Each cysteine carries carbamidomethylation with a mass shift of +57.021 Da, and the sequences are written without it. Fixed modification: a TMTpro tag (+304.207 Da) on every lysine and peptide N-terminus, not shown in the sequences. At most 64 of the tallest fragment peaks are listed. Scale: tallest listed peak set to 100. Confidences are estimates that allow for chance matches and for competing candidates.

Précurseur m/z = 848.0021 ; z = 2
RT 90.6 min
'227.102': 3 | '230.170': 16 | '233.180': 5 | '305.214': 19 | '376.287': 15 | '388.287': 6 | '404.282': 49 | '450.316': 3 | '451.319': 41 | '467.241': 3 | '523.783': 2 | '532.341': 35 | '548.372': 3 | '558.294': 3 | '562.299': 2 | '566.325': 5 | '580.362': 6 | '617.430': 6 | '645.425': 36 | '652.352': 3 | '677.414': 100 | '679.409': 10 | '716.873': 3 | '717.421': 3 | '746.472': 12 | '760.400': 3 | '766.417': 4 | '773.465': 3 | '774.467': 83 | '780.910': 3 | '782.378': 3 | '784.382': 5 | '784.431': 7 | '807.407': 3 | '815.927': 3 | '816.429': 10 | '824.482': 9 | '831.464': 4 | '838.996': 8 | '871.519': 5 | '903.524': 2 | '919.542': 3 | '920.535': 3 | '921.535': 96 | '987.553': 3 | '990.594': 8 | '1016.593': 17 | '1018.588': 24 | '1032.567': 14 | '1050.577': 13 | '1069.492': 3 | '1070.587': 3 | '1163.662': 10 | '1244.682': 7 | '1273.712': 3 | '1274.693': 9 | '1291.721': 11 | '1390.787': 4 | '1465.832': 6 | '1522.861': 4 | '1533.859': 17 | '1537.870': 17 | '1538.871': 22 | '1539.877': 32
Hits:
1. VQLEPFPEK [0.99]
Intensity explained: 72%
Backbone bonds with an ion: 8 of 8
Source protein: Deoxyguanosine kinase, mitochondrial (DGUOK, Q16854)
Taxon: Homo sapiens
Observed mass: 1693.990 Da
Order taken from the database: none
Ions assigned: int(EP) (227.102), cleaved tag (305.214), a1 (376.287), b1 (404.282), y1 (451.319), b2 (532.341), y2 (580.362), a3 (617.430), b3 (645.425), y3 (677.414), a4 (746.472), b4 (774.467), y4 (824.482), precursor-H2O^2 (838.996), b5 (871.519), y5-H2O (903.524), y5 (921.535), a6 (990.594), b6 (1018.588), y6-H2O (1032.567), y6 (1050.577), y7 (1163.662), b8 (1244.682), y8-H2O (1273.712), y8-NH3 (1274.693), y8 (1291.721)

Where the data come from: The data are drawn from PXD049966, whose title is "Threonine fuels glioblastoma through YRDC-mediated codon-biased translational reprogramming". Biological source: Homo sapiens. The sample: strain: GSC456; material: glioblastoma stem cells; health: glioblastoma; fraction: 04. Protein digestion was performed with trypsin. Fragmentation: HCD; instrument: Orbitrap Fusion Lumos.